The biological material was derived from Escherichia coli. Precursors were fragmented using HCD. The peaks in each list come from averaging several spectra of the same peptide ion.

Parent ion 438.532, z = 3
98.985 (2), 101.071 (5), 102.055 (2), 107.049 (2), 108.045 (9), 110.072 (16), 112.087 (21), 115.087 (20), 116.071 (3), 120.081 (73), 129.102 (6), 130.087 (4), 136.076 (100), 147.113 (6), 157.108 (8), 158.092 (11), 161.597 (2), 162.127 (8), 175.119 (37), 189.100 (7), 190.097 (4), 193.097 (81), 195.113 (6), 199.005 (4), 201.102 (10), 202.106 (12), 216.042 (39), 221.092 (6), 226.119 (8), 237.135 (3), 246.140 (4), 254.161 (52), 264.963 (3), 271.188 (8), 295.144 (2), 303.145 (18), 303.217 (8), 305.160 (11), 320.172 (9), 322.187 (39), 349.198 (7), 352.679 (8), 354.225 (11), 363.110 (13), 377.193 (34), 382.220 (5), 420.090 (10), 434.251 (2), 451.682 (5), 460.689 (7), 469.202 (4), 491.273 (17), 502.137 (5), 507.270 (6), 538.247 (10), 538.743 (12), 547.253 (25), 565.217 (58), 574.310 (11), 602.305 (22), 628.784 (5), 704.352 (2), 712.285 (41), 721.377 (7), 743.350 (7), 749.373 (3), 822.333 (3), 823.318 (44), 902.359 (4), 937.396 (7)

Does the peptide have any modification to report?
Yes, it has phosphorylation on Y7.

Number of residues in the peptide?
Length: 9 residues.

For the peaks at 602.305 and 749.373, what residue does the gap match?
The difference is 147.068, which corresponds to phenylalanine (F), residue mass 147.068.

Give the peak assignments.
175.119: y1 | 322.187: y2 | 161.597: y2²⁺ | 565.217: y3 | 712.285: y4 | 937.396: y6 | 469.202: y6²⁺ | 547.253: y7²⁺ | 628.784: y8²⁺ | 221.092: b2 | 377.193: b3 | 189.100: b3²⁺ | 602.305: b5 | 749.373: b6 | 157.108: y1-H2O | 158.092: y1-NH3 | 305.160: y2-NH3 | 823.318: y5-NH3 | 460.689: y6-NH3²⁺ | 538.743: y7-NH3²⁺ | 193.097: a2 | 349.198: a3 | 574.310: a5 | 721.377: a6 | 226.119: int PQ | 254.161: int RP | 320.172: int YR | 382.220: int RPQ | 101.071: imm(Q) | 112.087: imm(R-NH3) | 120.081: imm(F) | 136.076: imm(Y) | 216.042: imm(Y(ph))

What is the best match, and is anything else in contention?
GYRPQFY[Phospho]FR
How sure: 99%

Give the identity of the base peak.
m/z 136.076, ion imm(Y), the immonium ion of tyrosine.

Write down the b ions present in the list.
b2, b3, b5 and b6.

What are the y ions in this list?
y1, y2, y3, y4, y6, y7 and y8.